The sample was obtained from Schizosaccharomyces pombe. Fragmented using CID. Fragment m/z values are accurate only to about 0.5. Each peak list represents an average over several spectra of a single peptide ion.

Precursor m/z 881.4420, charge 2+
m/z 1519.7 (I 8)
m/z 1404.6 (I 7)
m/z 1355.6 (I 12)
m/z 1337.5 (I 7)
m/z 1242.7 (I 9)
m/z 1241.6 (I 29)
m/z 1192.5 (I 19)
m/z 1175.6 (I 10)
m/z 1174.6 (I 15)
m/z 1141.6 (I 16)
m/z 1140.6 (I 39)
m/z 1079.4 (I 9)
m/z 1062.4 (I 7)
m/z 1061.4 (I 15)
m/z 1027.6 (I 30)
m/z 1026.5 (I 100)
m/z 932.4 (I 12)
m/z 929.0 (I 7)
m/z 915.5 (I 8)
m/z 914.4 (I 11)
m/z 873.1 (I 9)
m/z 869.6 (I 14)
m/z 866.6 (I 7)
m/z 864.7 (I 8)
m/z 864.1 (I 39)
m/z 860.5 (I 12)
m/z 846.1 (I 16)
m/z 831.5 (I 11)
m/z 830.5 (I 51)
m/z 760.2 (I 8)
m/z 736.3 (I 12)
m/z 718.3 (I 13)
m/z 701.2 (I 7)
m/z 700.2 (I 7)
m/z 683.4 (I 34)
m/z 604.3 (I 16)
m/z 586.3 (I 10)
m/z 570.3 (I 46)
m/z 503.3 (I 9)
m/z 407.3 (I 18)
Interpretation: EIDYTNPVFLYM[Oxidation]LK
ID confidence: 0.99
Modifications: oxidation on M12; Elemental formula: C83H124N16O24S; Theoretical neutral mass: 1760.8695 Da; Bonds covered: 9 of 13; Taxon: Schizosaccharomyces pombe; Stretches of unproven order: E1-I2, P7-V8, M12-K14
Peak annotations:
  407.3 y3+
  570.3 y4+
  683.4 y5+
  830.5 y6+
  1026.5 y8+
  1140.6 y9+
  1241.6 y10+
  1404.6 y11+
  1519.7 y12+
  760.2 y12++
  736.3 b6+
  932.4 b8+
  1079.4 b9+
  1192.5 b10+
  1355.6 b11+
  503.3 b4-H2O+
  604.3 b5-H2O+
  718.3 b6-H2O+
  914.4 b8-H2O+
  1061.4 b9-H2O+
  1174.6 b10-H2O+
  1337.5 b11-H2O+
  831.5 y6+ isotope
  1027.6 y8+ isotope
  1141.6 y9+ isotope
  1175.6 b10-H2O+ isotope
  1242.7 y10+ isotope